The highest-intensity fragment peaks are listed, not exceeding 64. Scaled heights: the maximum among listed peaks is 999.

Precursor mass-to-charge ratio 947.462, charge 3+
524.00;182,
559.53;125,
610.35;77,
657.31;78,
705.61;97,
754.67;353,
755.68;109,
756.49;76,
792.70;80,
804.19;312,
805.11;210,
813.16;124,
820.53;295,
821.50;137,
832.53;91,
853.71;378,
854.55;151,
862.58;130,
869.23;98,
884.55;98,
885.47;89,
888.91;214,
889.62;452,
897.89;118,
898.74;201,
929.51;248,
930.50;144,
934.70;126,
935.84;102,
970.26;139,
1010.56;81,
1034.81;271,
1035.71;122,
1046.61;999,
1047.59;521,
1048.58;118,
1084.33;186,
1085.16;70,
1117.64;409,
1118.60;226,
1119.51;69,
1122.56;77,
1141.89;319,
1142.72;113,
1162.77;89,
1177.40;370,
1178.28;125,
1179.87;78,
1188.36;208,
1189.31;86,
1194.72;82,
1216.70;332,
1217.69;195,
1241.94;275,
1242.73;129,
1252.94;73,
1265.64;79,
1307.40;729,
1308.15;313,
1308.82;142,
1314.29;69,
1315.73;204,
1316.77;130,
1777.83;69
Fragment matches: y5 = 610.35 | y7 = 820.53 | y9 = 1046.61 | y9++ = 524.00 | y10 = 1117.64 | y10++ = 559.53 | y11 = 1216.70 | y12 = 1315.73 | y16++ = 869.23 | y17++ = 934.70 | y18++ = 970.26 | y19++ = 1034.81 | y20++ = 1084.33 | y21++ = 1141.89 | y22++ = 1177.40 | y23++ = 1241.94 | y24++ = 1307.40 | b15++ = 813.16 | b16++ = 862.58 | b17++ = 897.89 | b6-NH3 = 657.31 | b14-H2O++ = 754.67 | b15-H2O++ = 804.19 | b16-H2O++ = 853.71 | b17-NH3 = 1777.83 | y7 isotope = 821.50 | y9 isotope = 1047.59 | y10 isotope = 1118.60 | y11 isotope = 1217.69 | y12 isotope = 1316.77
Ranking: {"QVMEADVEAMQGHVVVAPEPLSANYR": "99%"}
Molecular formula: C122H194N34O40S2
Theoretical neutral mass: 2839.3633 Da
Matched intensity: 64%
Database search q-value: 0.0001
Protein match: Ubiquitin-like domain-containing protein (CHLRE_03g173600v5, A0A2K3DX87)
Taxon: Chlamydomonas reinhardtii
Neutral mass: 2839.364 Da

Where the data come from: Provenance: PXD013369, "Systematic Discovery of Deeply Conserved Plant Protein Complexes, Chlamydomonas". This one is from Chlamydomonas reinhardtii. Experimental condition: run type: fraction series; material: whole cells; fraction: 50. enzyme=trypsin. Note that fragmentation was by CID. Low-resolution MS/MS; allow 0.5 m/z on fragment masses.